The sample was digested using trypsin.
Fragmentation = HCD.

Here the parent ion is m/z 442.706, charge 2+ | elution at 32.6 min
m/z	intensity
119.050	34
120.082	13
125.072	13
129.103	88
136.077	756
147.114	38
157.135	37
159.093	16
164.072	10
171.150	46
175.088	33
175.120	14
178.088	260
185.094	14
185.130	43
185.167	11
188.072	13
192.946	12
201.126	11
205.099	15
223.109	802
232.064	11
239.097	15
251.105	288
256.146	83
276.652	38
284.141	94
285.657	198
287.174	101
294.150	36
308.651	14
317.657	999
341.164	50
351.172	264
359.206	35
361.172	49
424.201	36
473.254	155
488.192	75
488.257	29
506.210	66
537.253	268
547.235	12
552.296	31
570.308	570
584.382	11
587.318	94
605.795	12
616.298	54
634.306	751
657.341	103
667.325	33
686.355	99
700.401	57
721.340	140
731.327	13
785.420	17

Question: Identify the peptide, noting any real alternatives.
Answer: YSPWGM[+15.9949]K (prob. 99%)

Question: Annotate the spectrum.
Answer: 317.657 y5++ | 223.109 a2 | 136.077 immonium Y | 634.306 y5 | 570.308 y5-CH4SO | 251.105 b2 | 537.253 y4 | 351.172 y3 | 285.657 y5-CH4SO++ | 473.254 y4-CH4SO | 721.340 y6 | 657.341 y6-CH4SO | 287.174 y3-CH4SO | 284.141 internal PW | 129.103 y1-H2O | 256.146 internal PW-CO | 341.164 internal PWG | 361.172 y6++ | 147.114 y1 | 294.150 y2 | 159.093 immonium W | 185.094 internal SP

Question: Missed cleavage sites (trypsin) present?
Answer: No, none.

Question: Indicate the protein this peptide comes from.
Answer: TRAF3-interacting JNK-activating modulator (TRAF3IP3, Q9Y228), residues 260 to 266.

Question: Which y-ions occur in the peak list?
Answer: y1, y2, y3, y4, y5 and y6.